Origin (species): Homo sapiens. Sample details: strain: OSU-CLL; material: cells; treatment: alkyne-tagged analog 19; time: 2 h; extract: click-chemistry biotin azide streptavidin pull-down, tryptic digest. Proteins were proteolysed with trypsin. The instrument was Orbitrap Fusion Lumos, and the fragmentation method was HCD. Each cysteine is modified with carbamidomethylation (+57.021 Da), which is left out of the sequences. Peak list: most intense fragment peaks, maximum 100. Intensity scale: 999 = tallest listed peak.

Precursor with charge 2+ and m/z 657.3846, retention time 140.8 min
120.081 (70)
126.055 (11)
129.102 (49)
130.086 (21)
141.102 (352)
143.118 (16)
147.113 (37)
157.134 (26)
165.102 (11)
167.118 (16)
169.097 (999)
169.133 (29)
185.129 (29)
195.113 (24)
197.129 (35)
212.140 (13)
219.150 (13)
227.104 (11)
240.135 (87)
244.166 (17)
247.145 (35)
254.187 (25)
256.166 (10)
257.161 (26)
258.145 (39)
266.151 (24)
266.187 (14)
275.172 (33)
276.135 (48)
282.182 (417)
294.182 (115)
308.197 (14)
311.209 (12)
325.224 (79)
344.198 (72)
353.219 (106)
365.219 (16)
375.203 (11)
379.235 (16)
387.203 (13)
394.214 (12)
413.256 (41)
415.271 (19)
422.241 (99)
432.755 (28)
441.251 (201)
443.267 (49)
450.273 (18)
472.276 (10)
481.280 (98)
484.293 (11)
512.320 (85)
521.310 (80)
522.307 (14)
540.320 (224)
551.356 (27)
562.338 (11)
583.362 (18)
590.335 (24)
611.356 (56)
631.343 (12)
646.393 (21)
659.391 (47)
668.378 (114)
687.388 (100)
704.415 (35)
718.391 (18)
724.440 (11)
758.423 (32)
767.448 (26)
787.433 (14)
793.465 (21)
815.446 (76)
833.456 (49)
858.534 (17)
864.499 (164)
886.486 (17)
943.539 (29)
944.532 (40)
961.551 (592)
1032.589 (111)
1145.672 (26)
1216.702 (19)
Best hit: PAIAPPVFVFQK (high, 99%)
Modified residues: none | Calculated monoisotopic mass: 1312.7543 Da | Precursor error: +0.2 ppm | Matched intensity: 85% | Bond coverage: 11 of 11 | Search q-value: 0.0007 | Organism: Homo sapiens | Observed mass: 1312.755 Da | Order not shown by the fragments: none
Identified fragments:
b2: 169.097
y8: 961.551
b3: 282.182
a2: 141.102
PPVFV internal: 540.320
PPVF internal: 441.251
y7: 864.499
PPV internal: 294.182
y5: 668.378
y9: 1032.589
b4: 353.219
PPVFVF internal: 687.388
y3: 422.241
y8(2+): 481.280
y4: 521.310
a4: 325.224
PVF internal: 344.198
imm F: 120.081
y1-H2O: 129.102
PVFV internal: 443.267
FQ internal: 276.135
y8-NH3: 944.532
y2-NH3: 258.145
y1: 147.113
VF internal: 247.145
PV internal: 197.129
y2: 275.172
AI internal: 185.129
PV-CO internal: 169.133
y7(2+): 432.755
y6: 767.448
AI-CO internal: 157.134
y10: 1145.672
y2-H2O: 257.161
a3: 254.187
APP internal: 266.151
PVFVF internal: 590.335
PP internal: 195.113
b8: 793.465
b7: 646.393
y1-NH3: 130.086
y11: 1216.702
b5: 450.273
PVFVFQ internal: 718.391
PP-CO internal: 167.118
APPV internal: 365.219
IAPP internal: 379.235
VF-CO internal: 219.150
FVF internal: 394.214
VFQ internal: 375.203
AIA internal: 256.166